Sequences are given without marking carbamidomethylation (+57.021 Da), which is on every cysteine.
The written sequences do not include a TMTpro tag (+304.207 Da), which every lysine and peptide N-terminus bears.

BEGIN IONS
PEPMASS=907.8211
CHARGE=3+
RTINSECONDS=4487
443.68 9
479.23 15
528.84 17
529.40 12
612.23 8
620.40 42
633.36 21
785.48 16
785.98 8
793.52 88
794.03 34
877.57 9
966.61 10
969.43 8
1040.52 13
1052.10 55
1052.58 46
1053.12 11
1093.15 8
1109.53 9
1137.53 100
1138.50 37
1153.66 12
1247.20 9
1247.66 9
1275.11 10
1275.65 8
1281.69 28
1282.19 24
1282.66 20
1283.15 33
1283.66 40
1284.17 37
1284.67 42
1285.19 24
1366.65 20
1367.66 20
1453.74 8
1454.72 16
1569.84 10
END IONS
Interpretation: GGDVPVGAVVLSPDGTTLAVGHNER
ID confidence: 60%
Other candidates: none found
Precursor neutral mass: 2720.441 Da
Peak annotations:
ion	m/z
y5	612.23
y13	1366.65
y14	1453.74
b4	633.36
b9^2+	528.84
y8-18	877.57
y11-17 or b10-18	1137.53
y13 M+1	1367.66

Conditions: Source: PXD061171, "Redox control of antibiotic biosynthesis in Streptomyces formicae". The biological material was derived from Streptomyces formicae. Experimental condition: material: whole-cell biomass; medium: SFM agar; time: 5 days growth. Proteins were subjected to digestion with trypsin. Fragmentation was carried out by CID, with Orbitrap Eclipse as the instrument. Fragment m/z values are accurate only to about 0.5.